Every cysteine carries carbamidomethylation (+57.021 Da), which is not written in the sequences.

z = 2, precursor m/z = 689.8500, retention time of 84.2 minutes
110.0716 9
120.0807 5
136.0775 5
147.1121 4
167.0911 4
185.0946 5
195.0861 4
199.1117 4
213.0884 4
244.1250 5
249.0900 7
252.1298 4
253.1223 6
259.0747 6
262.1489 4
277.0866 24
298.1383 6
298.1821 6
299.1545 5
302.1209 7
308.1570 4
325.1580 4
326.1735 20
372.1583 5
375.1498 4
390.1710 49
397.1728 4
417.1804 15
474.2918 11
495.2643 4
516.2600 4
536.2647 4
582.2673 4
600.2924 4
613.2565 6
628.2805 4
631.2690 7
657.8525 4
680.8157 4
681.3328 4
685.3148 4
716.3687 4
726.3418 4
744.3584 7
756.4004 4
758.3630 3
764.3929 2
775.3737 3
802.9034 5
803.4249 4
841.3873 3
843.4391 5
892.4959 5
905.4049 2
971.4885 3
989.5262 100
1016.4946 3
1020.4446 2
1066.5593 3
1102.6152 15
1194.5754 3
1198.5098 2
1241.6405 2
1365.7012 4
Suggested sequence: M[+15.9949]ELPEW[+3.9949]VDIVK
Confidence in the match: high
Precursor mass error: +0.3 ppm
Bond coverage: 5 of 10
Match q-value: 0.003
Order not shown by the fragments: M1-E2, P4-V7, I9-V10
Ions assigned: y1 at 147.1121 | b2-CH4SO at 213.0884 | a2 at 249.0900 | b2-H2O at 259.0747 | b2 at 277.0866 | b3-CH4SO at 326.1735 | b3-H2O at 372.1583 | b3 at 390.1710 | y4 at 474.2918 | y8²⁺ at 495.2643 | int. PEW[+3.9949]VD at 631.2690 | prec-CH4SO²⁺ at 657.8525 | prec-NH3²⁺ at 681.3328 | int. PEW[+3.9949]VDI at 744.3584 | b7 at 905.4049 | y8 at 989.5262 | b8 at 1020.4446 | y9 at 1102.6152

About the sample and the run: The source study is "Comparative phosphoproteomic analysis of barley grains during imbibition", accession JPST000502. Conditions of this sample: organism: Hordeum vulgare; strain: Golden Promise; material: embryo; extract: phosphopeptide enrichment (HAMMOC, titania). Proteolysis: trypsin. Which instrument? TripleTOF 5600.